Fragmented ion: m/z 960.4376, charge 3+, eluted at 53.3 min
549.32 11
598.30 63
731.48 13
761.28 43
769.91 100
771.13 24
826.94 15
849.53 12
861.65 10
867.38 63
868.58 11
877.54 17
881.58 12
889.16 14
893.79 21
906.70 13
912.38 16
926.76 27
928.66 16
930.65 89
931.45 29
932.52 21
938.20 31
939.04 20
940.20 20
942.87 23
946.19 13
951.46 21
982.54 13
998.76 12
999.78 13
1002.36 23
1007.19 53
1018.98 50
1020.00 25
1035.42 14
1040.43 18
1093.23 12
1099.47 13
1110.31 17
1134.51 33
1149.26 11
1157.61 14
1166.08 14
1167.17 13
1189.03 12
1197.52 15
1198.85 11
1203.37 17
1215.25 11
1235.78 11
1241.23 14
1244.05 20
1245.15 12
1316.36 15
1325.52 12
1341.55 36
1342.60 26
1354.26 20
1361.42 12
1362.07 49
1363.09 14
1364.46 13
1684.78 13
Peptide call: (tmt)-YGVAGAEYWDNNDGRDYSLTC(nem)R
Confidence: almost certain
Calculated mass: 2878.2820 Da
Share of listed intensity explained: 35%
Protein's organism: Mus musculus
Neutral mass: 2878.291 Da
Order taken from the database: G2-V3, A4-E7, W9-D10, N11-D13, G14-R15, Y17-L19, T20-R22
Peak assignments: 867.38: y6, 982.54: y7, 598.30: y9++, 769.91: y12++, 1002.36: y15++, 1166.08: y19++, 1244.05: y21++, 549.32: b3, 877.54: b7, 1040.43: b8, 1341.55: b10, 1684.78: b13, 1007.19: b16++, 1189.03: b19++, 849.53: a7 or y6-H2O, 868.58: y6 iso1, 1342.60: b10 iso1

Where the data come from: Taxonomy: Mus musculus. Protease used: trypsin. Recorded with CID fragmentation (instrument: LTQ Orbitrap Velos). Fragment tolerance: 0.5 m/z.